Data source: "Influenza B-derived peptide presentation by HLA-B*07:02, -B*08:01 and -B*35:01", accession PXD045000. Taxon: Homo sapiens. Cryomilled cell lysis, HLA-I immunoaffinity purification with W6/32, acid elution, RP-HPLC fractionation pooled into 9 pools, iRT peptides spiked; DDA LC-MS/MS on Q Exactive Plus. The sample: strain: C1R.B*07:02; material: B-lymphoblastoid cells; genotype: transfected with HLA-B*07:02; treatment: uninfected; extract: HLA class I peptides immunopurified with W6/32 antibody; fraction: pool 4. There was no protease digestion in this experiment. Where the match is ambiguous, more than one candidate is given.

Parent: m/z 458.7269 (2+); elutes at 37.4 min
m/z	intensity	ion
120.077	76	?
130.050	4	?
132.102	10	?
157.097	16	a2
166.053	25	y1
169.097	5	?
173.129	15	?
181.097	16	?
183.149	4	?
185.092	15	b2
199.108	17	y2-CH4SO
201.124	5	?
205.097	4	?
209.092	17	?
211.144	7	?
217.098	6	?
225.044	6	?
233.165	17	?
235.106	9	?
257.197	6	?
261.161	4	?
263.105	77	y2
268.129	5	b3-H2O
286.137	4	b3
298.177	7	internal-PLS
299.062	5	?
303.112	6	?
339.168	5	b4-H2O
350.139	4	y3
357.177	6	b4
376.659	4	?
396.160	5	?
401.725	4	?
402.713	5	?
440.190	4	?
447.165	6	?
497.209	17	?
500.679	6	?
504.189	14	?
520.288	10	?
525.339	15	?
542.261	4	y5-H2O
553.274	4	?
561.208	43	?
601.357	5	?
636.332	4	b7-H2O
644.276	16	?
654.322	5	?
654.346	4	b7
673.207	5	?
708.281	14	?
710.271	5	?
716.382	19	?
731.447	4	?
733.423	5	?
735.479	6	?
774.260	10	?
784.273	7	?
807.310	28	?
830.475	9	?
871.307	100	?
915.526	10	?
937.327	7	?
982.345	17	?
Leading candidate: SPTAPLSPM[Oxidation]
Confidence: 99%
Modified residues: oxidation on M9
Monoisotopic mass: 915.4372 Da
Error: +2.3 ppm
Share of listed intensity explained: 23%
Backbone bonds with an ion: 6 of 8
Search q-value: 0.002
Protein: Gap junction alpha-1 protein (GJA1, P17302)
Residues: 273-281
Taxon: Homo sapiens
Order not shown by the fragments: S1-P2, P5-L6